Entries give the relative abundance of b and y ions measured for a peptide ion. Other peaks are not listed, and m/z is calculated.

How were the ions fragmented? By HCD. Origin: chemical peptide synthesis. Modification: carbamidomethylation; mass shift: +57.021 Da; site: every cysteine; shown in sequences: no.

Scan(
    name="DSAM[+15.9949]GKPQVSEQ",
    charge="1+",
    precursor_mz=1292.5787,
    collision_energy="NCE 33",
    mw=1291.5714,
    mz_array=np.array([147.076,203.066,274.103,363.151,421.139,462.219,478.160,590.278,606.255,687.331,703.308,815.426,831.367,872.447,930.435,1017.467,1019.483,1090.520,1146.510,1177.552]),
    intensity_array=np.array([2,1,17,2,32,8,14,2,13,100,3,9,8,11,13,3,3,2,6,4]),
    label=["y1","b2","b3","y3","b4","y4","b5","y5","b6","y6","b7","y7","b8","y8","b9","b10","y9","y10","b11","y11"]
)

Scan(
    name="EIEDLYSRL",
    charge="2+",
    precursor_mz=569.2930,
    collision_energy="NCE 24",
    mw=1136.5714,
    mz_array=np.array([132.102,243.134,288.203,372.177,375.235,448.230,487.203,503.746,504.772,538.298,600.288,651.382,766.409,895.452,1006.484]),
    intensity_array=np.array([9,52,7,4,47,7,8,5,3,100,4,30,56,81,5]),
    label=["y1","b2","y2","b3","y3","y7(2+)","b4","b8(2+)","y8(2+)","y4","b5","y5","y6","y7","b8"]
)

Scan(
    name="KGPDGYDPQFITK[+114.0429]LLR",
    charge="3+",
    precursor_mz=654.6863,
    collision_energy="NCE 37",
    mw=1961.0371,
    mz_array=np.array([175.119,288.203,367.161,372.740,398.203,401.287,415.688,429.282,455.225,479.717,615.372,618.288,643.425,733.315,744.473,857.557,958.427,1004.625,1105.495,1132.684,1218.579,1229.736]),
    intensity_array=np.array([19,11,1,6,9,14,2,2,3,2,2,12,20,100,90,54,38,50,10,7,2,3]),
    label=["y1","y2","b7(2+)","y5(2+)","b4","y3","b8(2+)","y6(2+)","b5","b9(2+)","y9(2+)","b6","y4","b7","y5","y6","b9","y7","b10","y8","b11","y9"]
)

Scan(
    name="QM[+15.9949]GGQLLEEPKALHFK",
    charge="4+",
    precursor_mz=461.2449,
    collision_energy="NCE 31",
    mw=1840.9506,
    mz_array=np.array([147.113,276.101,280.841,294.181,372.232,390.144,404.564,420.758,431.240,485.279,518.203,544.324,549.801,606.343,615.361,631.287,662.885,743.456,840.509,969.552,1098.594]),
    intensity_array=np.array([30,11,3,41,6,50,5,100,25,15,69,13,59,90,35,26,21,23,90,12,5]),
    label=["y1","b2","y7(3+)","y2","y6(2+)","b4","y10(3+)","y7(2+)","y3","y8(2+)","b5","y4","y9(2+)","y10(2+)","y5","b6","y11(2+)","y6","y7","y8","y9"]
)

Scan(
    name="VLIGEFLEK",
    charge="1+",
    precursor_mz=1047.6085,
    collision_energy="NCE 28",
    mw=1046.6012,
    mz_array=np.array([213.160,276.155,383.265,389.239,512.308,536.308,659.376,665.350,722.372,772.460,835.456,901.503,948.540]),
    intensity_array=np.array([29,16,11,34,32,80,100,19,94,50,73,37,13]),
    label=["b2","y2","b4","y3","b5","y4","b6","y5","y6","b7","y7","b8","y8"]
)

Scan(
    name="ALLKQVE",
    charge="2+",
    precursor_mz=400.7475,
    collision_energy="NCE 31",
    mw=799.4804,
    mz_array=np.array([148.060,185.128,247.129,298.213,308.687,375.187,426.307,503.282,554.366,616.366,653.434,729.451]),
    intensity_array=np.array([100,63,10,10,2,26,11,52,48,57,8,4]),
    label=["y1","b2","y2","b3","y5(2+)","y3","b4","y4","b5","y5","b6","y6"]
)

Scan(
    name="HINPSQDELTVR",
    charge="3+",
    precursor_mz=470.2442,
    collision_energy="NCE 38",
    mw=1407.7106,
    mz_array=np.array([175.119,251.150,274.187,365.193,375.235,488.319,549.278,617.362,677.337,732.389,792.363,860.447,921.406]),
    intensity_array=np.array([51,39,13,100,55,59,9,46,3,54,8,22,4]),
    label=["y1","b2","y2","b3","y3","y4","b5","y5","b6","y6","b7","y7","b8"]
)